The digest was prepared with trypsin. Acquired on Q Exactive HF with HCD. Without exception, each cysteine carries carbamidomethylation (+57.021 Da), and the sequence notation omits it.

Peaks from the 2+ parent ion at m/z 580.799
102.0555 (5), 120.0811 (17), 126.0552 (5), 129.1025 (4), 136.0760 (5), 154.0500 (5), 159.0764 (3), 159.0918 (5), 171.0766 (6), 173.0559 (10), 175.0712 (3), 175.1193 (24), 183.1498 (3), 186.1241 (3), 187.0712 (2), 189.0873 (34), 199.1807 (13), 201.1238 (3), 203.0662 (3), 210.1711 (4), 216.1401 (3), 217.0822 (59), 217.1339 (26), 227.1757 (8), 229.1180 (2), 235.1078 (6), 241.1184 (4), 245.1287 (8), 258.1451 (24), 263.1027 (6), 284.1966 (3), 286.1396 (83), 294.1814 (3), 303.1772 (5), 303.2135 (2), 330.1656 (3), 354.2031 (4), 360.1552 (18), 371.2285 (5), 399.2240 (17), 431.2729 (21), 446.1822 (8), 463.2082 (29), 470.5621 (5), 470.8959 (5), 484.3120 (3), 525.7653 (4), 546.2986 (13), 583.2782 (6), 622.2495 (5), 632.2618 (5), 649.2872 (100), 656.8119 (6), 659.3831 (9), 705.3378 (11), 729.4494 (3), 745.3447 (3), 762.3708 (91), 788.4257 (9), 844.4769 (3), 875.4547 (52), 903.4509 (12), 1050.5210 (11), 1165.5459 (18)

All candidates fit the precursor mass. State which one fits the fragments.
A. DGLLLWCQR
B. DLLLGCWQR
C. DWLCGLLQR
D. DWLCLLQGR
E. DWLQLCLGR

Chosen: A (DGLLLWCQR).

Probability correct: 99%
Annotation: {"175.1193": "y1", "303.1772": "y2", "463.2082": "y3", "649.2872": "y4", "762.3708": "y5", "875.4547": "y6", "173.0559": "b2", "286.1396": "b3", "399.2240": "b4", "446.1822": "y3-NH3", "632.2618": "y4-NH3", "745.3447": "y5-NH3", "258.1451": "a3", "371.2285": "a4", "199.1807": "internal-LL-CO", "227.1757": "internal-LL", "284.1966": "internal-GLL", "159.0918": "W immonium"}